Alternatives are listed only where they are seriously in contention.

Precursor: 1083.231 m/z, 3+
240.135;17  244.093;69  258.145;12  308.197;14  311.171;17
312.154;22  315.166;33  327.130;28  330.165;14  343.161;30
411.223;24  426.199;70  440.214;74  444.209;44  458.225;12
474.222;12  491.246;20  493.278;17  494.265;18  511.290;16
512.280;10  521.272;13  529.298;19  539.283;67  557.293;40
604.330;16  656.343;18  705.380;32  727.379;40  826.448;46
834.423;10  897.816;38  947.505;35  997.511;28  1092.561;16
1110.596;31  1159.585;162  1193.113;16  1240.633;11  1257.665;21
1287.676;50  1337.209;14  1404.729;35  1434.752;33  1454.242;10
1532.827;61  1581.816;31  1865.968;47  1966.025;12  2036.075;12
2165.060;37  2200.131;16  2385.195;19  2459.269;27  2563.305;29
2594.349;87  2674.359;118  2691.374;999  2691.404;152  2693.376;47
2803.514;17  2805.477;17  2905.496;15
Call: DAGVTLPPLGQYAVGNLFFKPDLETLQESK [0.99]
Chemical formula: C149H231N35O46; Monoisotopic mass: 3246.6812 Da; Cleavages seen: 16 of 29; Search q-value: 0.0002; Protein: Glutamate synthase [NADH] (SMACR_02431, A0A8S8ZNE8)
Matched peaks:
240.14 internal GVT-H2O
244.09 b3
258.15 internal GVT
308.20 internal LPP
315.17 a4
343.16 b4
426.20 b5-H2O
444.21 b5
458.23 internal LQES
474.22 y4-NH3
491.25 y4
493.28 internal PPLGQ
529.30 a6
539.28 b6-H2O
557.29 b6
604.33 y5
656.34 internal PPLGQY
705.38 y6
834.42 y7
947.51 y8
1159.59 y10
1240.63 y22-NH3++
1287.68 y11
1337.21 y24-H2O++
1434.75 y12
1581.82 y13
1865.97 y16
2036.08 y18
2594.35 y23
2674.36 y24-NH3
2691.40 y24

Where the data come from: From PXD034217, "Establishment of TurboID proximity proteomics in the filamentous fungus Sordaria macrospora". The sample is from Sordaria macrospora. The sample: material: mycelium; medium: Sordaria Westergaard's medium with 50 nM biotin and 40 mg/L arginine; time: 4 days growth; treatment: biotin boost 10 µM, 30 min; extract: biotin affinity purification (Strep-Tactin). Digest: trypsin. Instrument = Q Exactive HF. Peaks come from MaxQuant's processed lists, in which most multiply charged fragments are given as 1+.